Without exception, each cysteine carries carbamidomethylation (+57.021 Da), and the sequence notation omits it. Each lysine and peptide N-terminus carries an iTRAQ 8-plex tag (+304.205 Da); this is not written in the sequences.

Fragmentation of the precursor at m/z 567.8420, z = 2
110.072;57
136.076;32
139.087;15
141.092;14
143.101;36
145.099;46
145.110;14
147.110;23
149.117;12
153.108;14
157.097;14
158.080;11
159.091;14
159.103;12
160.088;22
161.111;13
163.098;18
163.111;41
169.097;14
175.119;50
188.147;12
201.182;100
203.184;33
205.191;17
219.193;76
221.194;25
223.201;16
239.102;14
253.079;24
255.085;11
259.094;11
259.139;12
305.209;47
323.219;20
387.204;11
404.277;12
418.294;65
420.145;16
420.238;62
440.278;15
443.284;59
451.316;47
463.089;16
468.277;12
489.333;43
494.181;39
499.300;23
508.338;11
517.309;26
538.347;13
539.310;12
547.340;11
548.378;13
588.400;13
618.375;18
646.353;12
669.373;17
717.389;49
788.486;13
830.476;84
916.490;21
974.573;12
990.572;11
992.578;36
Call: LAELGATR, 95%
PTMs: only the fixed ones
Calculated mass: 1133.6711 Da
Precursor mass error: -1.5 ppm
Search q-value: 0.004
Measured neutral mass: 1133.669 Da
Peaks accounted for:
m/z 418.294: b1
m/z 175.119: y1
m/z 717.389: y7
m/z 489.333: b2
m/z 517.309: y5
m/z 499.300: y5-H2O
m/z 618.375: b3
m/z 788.486: b5
m/z 259.139: y2-NH3
m/z 646.353: y6
m/z 387.204: y4-NH3

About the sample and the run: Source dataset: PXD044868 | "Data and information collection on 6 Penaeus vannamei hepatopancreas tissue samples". Sample organism: Penaeus vannamei. Cleaved with trypsin. MS/MS acquired on Q Exactive HF.